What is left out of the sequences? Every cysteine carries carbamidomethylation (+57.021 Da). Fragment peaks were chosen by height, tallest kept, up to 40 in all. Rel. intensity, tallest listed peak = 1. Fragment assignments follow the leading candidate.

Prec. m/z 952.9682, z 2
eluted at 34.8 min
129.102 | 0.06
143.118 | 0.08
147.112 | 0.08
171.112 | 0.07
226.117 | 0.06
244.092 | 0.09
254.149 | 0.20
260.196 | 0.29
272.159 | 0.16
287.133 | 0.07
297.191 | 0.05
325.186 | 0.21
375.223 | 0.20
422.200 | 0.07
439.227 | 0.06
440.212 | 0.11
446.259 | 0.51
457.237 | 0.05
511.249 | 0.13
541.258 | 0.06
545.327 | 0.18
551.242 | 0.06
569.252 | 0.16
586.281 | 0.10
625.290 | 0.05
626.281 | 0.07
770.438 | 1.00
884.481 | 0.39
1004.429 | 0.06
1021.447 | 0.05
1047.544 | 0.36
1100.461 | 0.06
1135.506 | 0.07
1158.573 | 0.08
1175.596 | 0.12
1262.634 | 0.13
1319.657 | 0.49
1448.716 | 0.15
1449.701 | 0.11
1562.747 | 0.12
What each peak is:
m/z 147.112: y1
m/z 260.196: y2
m/z 375.223: y3
m/z 446.259: y4
m/z 545.327: y5
m/z 770.438: y7
m/z 884.481: y8
m/z 1047.544: y9
m/z 1175.596: y10
m/z 1262.634: y11
m/z 1319.657: y12
m/z 1562.747: y14
m/z 171.112: b2
m/z 272.159: b3
m/z 457.237: b5
m/z 586.281: b6
m/z 1021.447: b10
m/z 1135.506: b11
m/z 129.102: y1-H2O
m/z 1158.573: y10-NH3
m/z 254.149: b3-H2O
m/z 325.186: b4-H2O
m/z 439.227: b5-H2O
m/z 440.212: b5-NH3
m/z 569.252: b6-NH3
m/z 625.290: b7-H2O
m/z 626.281: b7-NH3
m/z 1004.429: b10-NH3
m/z 143.118: a2
m/z 226.117: internal PQ
m/z 244.092: internal NE
m/z 287.133: internal TAN
m/z 511.249: internal PQVAD
Putative peptide: GLTANEGSQYNPQVADLK
Reliability: 99%
Theoretical neutral mass: 1903.9276 Da | Precursor error: -3.0 ppm | Share of listed intensity explained: 91% | Protein: Peroxisome proliferator-activated receptor delta (PPARD, Q03181) | Order not fixed by the main ion series: G1-L2, P12-Q13

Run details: The sample originates from Homo sapiens. Fragmentation type: HCD.